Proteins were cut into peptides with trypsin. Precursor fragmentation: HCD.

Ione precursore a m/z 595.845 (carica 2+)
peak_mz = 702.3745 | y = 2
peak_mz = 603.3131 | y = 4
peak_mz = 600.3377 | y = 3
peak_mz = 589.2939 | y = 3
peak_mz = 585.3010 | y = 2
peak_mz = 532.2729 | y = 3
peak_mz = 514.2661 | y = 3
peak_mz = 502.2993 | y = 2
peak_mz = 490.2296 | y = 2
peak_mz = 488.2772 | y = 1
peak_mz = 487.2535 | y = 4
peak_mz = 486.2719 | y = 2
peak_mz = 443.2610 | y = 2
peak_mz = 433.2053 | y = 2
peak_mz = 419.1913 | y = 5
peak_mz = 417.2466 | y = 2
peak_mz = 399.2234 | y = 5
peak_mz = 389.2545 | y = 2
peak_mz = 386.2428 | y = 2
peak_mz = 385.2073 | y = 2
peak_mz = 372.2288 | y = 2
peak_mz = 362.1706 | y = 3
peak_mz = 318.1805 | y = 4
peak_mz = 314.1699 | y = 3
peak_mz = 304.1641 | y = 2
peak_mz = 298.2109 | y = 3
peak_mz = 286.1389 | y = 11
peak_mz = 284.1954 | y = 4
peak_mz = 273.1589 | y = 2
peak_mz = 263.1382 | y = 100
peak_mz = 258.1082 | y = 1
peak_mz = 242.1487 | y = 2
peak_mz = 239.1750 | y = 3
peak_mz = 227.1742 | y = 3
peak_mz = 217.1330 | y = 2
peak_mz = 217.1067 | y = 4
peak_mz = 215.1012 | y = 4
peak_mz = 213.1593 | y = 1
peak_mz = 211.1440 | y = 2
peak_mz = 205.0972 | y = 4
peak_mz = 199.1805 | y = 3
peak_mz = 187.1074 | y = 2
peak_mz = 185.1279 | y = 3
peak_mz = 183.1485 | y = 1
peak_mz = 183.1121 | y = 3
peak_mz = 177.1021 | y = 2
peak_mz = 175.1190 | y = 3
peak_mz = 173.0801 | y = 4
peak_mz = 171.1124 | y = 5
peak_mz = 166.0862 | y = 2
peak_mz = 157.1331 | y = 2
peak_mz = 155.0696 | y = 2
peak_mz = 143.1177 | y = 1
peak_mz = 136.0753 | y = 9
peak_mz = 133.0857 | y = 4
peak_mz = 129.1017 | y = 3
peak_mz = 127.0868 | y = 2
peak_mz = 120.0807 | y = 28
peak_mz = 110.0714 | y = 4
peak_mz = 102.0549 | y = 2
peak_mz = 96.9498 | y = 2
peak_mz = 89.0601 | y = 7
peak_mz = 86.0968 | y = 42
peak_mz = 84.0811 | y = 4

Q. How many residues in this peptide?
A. The peptide is 11 residues long.

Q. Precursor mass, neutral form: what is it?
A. Using (m/z − 1.00728) × 2, the mass is 1189.675 Da.

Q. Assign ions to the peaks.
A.
y1	166.0862
y2	263.1382
b2	171.1124
b3	318.1805
b4	417.2466
b5	532.2729
b7	702.3745
b5-H2O	514.2661
a2	143.1177
a4	389.2545
internal AL-CO	157.1331
internal GF-CO	177.1021
internal IP-CO	183.1485
internal AL	185.1279
internal VD-CO	187.1074
internal LI-CO	199.1805
internal GF	205.0972
internal IP	211.1440
internal VD	215.1012
internal LI	227.1742
internal VAL	284.1954
internal DVA	286.1389
internal ALI	298.2109
internal GFV	304.1641
internal VDV	314.1699
internal FVD	362.1706
internal VDVA	385.2073
internal DVAL	399.2234
internal GFVD	419.1913
Imm-L/I	86.0968
Imm-F	120.0807

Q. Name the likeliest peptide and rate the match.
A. LGFVDVALIPF, 0.98

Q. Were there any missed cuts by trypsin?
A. Zero missed sites.

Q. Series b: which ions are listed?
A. b2, b3, b4, b5 and b7.

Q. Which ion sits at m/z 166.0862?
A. Peak at m/z 166.0862, assigned y1: the last residue (F), charge 1+.